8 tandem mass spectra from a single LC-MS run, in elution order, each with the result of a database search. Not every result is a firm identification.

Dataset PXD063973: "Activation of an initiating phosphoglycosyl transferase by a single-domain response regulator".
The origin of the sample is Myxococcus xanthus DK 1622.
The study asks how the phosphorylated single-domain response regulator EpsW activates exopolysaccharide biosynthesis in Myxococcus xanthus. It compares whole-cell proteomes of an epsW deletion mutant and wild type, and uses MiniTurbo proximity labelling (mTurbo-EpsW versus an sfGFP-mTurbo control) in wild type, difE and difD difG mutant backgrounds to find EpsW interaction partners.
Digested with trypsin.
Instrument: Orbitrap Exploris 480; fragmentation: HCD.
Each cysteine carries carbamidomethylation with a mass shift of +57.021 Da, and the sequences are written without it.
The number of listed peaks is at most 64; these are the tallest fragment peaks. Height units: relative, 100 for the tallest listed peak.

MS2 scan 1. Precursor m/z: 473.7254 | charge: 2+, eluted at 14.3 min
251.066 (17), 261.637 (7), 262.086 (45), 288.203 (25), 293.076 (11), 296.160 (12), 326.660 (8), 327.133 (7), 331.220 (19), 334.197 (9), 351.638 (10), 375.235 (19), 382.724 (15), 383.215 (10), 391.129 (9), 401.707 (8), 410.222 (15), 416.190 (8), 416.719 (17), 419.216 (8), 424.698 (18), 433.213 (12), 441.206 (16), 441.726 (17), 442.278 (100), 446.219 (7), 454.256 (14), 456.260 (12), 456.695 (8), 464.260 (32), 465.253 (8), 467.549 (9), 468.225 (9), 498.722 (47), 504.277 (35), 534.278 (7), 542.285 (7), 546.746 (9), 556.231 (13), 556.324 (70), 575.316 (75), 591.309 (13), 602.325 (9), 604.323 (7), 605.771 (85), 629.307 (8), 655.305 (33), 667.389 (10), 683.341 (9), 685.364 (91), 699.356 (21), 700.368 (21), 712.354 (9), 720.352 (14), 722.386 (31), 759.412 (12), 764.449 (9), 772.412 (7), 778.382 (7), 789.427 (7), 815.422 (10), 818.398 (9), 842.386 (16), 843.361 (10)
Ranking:
1) NM(ox)ENPLGR (probable, 85%)
Ions assigned:
442.278,y4
556.324,y5
685.364,y6
262.086,b2
391.129,b3
327.133,b3-64
441.726,p-64^2
Probably co-isolated: KKEQDAFAESLR, charge 3, m/z 474.59; its peaks: y2 288.203, y3 375.235, y4 504.277, y5 575.316, b6 700.368, y6 722.386

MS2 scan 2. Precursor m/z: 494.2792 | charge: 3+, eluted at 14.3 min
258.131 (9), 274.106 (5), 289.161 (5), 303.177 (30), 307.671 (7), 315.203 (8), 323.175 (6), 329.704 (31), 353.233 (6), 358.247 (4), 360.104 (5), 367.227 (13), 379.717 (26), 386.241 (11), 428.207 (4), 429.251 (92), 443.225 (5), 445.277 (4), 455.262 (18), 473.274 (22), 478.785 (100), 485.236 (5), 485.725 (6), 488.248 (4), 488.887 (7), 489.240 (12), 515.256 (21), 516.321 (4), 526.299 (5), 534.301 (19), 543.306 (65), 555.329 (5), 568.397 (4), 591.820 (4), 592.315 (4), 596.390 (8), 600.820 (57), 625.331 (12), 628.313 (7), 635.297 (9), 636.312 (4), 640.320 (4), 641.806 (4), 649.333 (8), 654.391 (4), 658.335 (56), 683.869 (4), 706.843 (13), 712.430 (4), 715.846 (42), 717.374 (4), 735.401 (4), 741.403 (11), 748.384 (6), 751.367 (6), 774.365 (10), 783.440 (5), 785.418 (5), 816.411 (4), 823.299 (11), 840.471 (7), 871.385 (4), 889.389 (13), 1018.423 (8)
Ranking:
1) RLVQVHLSSEAGGK (possible, 60%)
Ions assigned:
635.297,y7
748.384,y8
443.225,y9^2
596.390,b5
367.227,b6^2
568.397,a5
Probably co-isolated: KVSASADDDEVVLRGEQR, charge 4, m/z 494.25; its peaks: y2 303.177, b3 315.203, b4 386.241, b5 473.274, y4 489.240, b8 774.365, b9 889.389

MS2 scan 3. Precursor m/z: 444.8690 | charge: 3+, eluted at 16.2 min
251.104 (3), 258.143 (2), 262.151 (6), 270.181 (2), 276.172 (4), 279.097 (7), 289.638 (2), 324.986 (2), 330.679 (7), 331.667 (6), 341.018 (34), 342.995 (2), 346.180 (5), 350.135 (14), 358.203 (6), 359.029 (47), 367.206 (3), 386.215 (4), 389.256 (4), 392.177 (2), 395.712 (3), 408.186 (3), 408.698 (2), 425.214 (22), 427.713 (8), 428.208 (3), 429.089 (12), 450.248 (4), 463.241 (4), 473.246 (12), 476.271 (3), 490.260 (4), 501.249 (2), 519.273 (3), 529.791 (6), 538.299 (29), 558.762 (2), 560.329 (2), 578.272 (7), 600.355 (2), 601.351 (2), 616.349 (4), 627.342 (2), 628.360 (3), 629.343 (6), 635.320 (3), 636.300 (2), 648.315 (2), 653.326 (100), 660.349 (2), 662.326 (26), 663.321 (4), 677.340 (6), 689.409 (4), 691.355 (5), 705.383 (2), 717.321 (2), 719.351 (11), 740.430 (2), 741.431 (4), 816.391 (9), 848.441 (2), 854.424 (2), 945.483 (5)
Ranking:
1) ESDFYIDCKR (probable, 90%)
Ions assigned:
463.241,y3
578.272,y4
289.638,y4^2
691.355,y5
346.180,y5^2
854.424,y6
427.713,y6^2
501.249,y7^2
558.762,y8^2

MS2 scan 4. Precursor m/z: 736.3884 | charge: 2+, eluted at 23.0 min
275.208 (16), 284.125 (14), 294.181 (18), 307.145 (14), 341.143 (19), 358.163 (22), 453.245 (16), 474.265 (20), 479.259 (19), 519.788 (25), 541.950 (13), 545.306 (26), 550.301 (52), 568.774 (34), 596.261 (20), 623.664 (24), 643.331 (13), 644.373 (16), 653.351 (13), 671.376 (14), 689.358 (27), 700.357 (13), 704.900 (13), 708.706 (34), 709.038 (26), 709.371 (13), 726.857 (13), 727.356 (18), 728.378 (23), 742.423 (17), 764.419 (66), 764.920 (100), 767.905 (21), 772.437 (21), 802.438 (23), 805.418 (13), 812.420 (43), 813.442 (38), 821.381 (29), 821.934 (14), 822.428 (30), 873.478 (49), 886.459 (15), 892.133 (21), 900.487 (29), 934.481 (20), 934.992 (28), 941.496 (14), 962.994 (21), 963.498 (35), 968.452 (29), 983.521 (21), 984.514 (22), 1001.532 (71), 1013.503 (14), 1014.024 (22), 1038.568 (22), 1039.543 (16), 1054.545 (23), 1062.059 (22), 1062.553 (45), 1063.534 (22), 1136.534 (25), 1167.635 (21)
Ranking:
1) VEELTQQVAGLER (confident, 99%)
Ions assigned:
474.265,y4
545.306,y5
644.373,y6
772.437,y7
900.487,y8
1001.532,y9
358.163,b3
700.357,b6
983.521,y9-18
984.514,y9-17

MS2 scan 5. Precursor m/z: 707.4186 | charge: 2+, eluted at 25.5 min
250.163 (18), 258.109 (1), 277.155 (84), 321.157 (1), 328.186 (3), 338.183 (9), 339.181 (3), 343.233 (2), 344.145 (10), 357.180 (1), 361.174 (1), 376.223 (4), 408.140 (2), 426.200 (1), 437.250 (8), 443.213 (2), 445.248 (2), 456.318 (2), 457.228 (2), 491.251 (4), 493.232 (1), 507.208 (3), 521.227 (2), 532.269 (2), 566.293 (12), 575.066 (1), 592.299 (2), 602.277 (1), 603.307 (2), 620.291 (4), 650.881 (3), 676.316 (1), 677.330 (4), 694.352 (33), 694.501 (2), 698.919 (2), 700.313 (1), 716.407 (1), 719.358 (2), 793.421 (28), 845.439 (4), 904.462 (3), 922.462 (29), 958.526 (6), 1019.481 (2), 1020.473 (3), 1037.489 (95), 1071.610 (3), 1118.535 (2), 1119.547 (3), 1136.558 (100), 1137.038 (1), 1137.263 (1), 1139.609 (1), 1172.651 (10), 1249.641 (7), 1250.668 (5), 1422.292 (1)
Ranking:
1) LKTILELAEQQK (probable, 90%)
Ions assigned:
532.269,y4
603.307,y5
716.407,y6
845.439,y7
958.526,y8
1071.610,y9
1172.651,y10
650.881,y11^2
343.233,b3
456.318,b4
698.919,p-17^2
Probably co-isolated: YLVDEVQEVYR, charge 2, m/z 706.86; its peaks: b2 277.155, y2 338.183, b3 376.223, y3 437.250, b4 491.251, y4 566.293, b5 620.291, y5 694.352, b6 719.358, y6 793.421, y7 922.462, y8 1037.489, y9 1136.558, y10 1249.641

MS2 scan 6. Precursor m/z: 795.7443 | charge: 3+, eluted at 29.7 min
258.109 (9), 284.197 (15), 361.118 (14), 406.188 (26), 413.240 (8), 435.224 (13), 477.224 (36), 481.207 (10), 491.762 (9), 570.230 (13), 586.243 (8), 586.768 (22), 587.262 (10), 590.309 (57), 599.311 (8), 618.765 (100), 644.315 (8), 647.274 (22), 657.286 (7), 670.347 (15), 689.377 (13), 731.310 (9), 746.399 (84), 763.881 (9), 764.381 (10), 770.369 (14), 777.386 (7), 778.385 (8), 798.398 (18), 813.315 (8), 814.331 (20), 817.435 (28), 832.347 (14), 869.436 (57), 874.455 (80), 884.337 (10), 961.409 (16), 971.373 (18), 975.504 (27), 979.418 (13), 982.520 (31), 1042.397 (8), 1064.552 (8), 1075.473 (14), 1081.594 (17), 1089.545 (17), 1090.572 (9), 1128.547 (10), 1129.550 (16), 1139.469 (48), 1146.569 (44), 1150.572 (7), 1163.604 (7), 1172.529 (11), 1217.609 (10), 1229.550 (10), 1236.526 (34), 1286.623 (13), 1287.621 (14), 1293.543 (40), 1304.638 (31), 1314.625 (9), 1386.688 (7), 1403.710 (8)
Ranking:
1) LVAEGEAQALVSAGNTGAGVLACAR (confident, 99%)
Ions assigned:
406.188,y3
477.224,y4
590.309,y5
689.377,y6
746.399,y7
817.435,y8
874.455,y9
975.504,y10
1089.545,y11
1146.569,y12
1217.609,y13
1304.638,y14
1403.710,y15
284.197,b3
413.240,b4
670.347,b7
798.398,b8
869.436,b9
982.520,b10
1081.594,b11
1129.550,y12-17
1286.623,y14-18
1287.621,y14-17
644.315,y14-17^2
1386.688,y15-17
258.109,internal AEG
Probably co-isolated: ACEAEGLTFIGPPASAM(ox)DSMGEK, charge 3, m/z 795.69; its peaks: b3 361.118, y7 813.315, b8 832.347, b9 979.418, y11 1139.469, y12 1236.526, y13 1293.543

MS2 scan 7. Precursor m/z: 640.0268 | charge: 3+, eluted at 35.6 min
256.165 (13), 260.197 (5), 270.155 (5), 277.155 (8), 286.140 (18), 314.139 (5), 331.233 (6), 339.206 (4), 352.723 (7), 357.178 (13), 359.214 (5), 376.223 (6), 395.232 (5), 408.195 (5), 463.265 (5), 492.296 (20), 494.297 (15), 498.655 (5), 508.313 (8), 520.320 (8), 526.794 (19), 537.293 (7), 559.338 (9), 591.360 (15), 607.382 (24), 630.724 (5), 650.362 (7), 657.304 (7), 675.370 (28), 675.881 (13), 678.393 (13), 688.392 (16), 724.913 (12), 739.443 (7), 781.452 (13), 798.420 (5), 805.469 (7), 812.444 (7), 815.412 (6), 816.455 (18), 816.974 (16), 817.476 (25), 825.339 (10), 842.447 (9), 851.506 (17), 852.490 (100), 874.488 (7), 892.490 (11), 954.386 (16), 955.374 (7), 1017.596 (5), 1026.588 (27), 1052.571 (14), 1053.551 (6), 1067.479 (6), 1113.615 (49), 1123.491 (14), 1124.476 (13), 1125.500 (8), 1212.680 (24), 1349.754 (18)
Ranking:
1) DVAAIVHVSPLQELDALK (confident, 99%)
Ions assigned:
260.197,y2
331.233,y3
559.338,y5
688.392,y6
816.455,y7
1026.588,y9
1113.615,y10
1212.680,y11
1349.754,y12
675.370,y12^2
724.913,y13^2
781.452,y14^2
816.974,y15^2
852.490,y16^2
286.140,b3
357.178,b4
805.469,b8
892.490,b9
798.420,y7-18
874.488,b9-18
256.165,internal AAI
339.206,internal PLQ
817.476,y15^2 isotope

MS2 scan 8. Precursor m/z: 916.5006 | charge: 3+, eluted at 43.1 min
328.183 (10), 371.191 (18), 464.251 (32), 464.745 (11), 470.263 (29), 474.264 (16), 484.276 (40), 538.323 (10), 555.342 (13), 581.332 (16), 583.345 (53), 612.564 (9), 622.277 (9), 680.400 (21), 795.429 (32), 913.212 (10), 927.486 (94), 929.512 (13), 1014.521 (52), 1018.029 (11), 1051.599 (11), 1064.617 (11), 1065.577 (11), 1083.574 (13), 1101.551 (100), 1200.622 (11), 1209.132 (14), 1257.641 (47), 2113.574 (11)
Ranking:
1) VAADLLPVDGVLVDLGVSSPQLDVAER (probable, 90%)
Ions assigned:
474.264,y4
927.486,y8
464.251,y8^2
1014.521,y9
1101.551,y10
1200.622,y11
1257.641,y12
470.263,b5
583.345,b6
680.400,b7
371.191,internal AADL
581.332,internal PVDGVL